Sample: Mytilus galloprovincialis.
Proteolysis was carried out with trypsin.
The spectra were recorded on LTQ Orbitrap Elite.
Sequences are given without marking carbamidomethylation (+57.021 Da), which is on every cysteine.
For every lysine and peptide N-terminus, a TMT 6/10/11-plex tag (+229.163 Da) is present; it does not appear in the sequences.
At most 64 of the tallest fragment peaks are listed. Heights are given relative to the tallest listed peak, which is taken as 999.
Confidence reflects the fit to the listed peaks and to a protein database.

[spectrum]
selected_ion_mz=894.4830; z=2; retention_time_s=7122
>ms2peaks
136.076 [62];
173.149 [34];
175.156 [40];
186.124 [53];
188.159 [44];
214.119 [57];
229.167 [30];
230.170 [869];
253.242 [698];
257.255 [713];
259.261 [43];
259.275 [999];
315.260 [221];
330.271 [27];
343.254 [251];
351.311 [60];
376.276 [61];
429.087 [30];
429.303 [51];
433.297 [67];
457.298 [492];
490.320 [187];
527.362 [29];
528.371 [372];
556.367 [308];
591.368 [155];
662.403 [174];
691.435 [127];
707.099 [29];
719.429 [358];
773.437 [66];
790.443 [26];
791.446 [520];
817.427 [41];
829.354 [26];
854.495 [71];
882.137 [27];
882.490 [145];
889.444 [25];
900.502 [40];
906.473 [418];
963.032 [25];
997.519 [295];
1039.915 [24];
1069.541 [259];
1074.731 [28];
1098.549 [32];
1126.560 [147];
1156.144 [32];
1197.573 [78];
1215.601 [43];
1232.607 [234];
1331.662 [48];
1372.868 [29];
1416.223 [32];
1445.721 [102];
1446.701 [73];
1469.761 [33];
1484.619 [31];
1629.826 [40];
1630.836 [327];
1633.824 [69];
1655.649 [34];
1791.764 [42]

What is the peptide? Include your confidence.
INVYYN[Deamidated]EATGGK, 99%

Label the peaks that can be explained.
376.276 [y1], 433.297 [y2], 490.320 [y3], 591.368 [y4], 662.403 [y5], 791.446 [y6], 906.473 [y7], 1069.541 [y8], 1232.607 [y9], 1331.662 [y10], 1445.721 [y11], 343.254 [b1], 457.298 [b2], 556.367 [b3], 719.429 [b4], 882.490 [b5], 997.519 [b6], 1126.560 [b7], 773.437 [y6-H2O], 889.444 [y7-NH3], 315.260 [a1], 429.303 [a2], 528.371 [a3], 691.435 [a4], 854.495 [a5], 186.124 [internal NV-CO], 214.119 [internal NV], 136.076 [imm. Y], 230.170 [tag ion]

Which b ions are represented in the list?
b1, b2, b3, b4, b5, b6 and b7.

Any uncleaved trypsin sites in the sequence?
No missed cleavages.

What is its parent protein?
Tubulin beta chain (MGAL_10B062754, A0A8B6FS13), residues 47 to 58 (other genes whose proteins hold it: 6).